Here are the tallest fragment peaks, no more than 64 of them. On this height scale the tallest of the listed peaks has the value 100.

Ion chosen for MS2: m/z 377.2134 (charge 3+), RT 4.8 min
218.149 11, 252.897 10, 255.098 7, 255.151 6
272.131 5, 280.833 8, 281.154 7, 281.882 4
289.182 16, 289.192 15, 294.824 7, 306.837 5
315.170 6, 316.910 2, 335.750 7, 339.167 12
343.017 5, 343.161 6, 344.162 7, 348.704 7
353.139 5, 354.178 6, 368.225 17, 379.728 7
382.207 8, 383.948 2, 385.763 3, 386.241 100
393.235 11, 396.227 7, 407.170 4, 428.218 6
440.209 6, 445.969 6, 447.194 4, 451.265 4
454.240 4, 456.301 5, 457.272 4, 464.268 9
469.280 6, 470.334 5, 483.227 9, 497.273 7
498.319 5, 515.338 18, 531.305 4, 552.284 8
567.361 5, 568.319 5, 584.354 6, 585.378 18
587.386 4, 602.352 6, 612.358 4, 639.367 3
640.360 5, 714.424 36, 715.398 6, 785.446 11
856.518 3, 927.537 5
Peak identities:
mz,ion
218.149,y2
289.192,y3
315.170,internal TAAA
348.704,y7-H2O²⁺
386.241,y4
393.235,y8²⁺
464.268,y10²⁺
585.378,y6
714.424,y7
785.446,y8
927.537,y10
Possible peptides:
- TTAAAEAKPAAK, 0.99
Formula: C48H84N14O17 | Precursor mass error: +4.0 ppm | Bond coverage: 7 of 11 | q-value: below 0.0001 | Protein match: ATP synthase subunit beta (atpD, Q57B88) | Measured neutral mass: 1128.618 Da

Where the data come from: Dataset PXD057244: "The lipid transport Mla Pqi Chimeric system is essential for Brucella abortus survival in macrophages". This sample is of Brucella abortus origin. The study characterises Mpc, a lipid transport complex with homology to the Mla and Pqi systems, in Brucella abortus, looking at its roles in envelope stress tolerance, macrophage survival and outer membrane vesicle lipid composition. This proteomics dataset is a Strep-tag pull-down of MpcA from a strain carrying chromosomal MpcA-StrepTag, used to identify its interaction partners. Sample conditions: material: cell lysate; extract: Strep-tag affinity pull-down of MpcA (MagStrep XT beads). Protease for the digest: trypsin. Mass spectrometer: timsTOF Pro.